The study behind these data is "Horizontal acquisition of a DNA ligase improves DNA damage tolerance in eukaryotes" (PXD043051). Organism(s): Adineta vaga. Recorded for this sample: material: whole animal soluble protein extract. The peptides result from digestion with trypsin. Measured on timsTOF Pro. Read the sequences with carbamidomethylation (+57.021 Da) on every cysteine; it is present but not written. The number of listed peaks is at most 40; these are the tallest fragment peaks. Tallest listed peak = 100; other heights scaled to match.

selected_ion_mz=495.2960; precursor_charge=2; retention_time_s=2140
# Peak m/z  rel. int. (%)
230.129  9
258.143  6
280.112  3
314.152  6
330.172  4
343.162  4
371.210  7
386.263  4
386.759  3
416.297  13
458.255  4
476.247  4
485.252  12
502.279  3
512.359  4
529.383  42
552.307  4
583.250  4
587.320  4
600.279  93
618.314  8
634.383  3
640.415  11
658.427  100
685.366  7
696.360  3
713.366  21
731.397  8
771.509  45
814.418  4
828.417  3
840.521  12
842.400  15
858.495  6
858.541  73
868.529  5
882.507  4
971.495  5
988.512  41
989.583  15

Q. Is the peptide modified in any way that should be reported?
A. No modification to report.

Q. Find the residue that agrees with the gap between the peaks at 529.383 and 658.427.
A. The spacing of 129.044 matches glutamate (E), whose residue mass is 129.043.

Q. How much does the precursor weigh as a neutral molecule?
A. 988.577 Da; that is (m/z − 1.00728) times 2.

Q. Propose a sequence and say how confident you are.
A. MSIEILKR - 99%

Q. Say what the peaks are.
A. 314.152 [b3-H2O], 386.263 [y6++], 416.297 [y3], 512.359 [y4-NH3], 529.383 [y4], 640.415 [y5-H2O], 658.427 [y5], 771.509 [y6], 858.541 [y7], 989.583 [parent]

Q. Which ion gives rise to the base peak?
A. mz=658.427; ion=y5; description=the last 5 residues (EILKR), charge 1+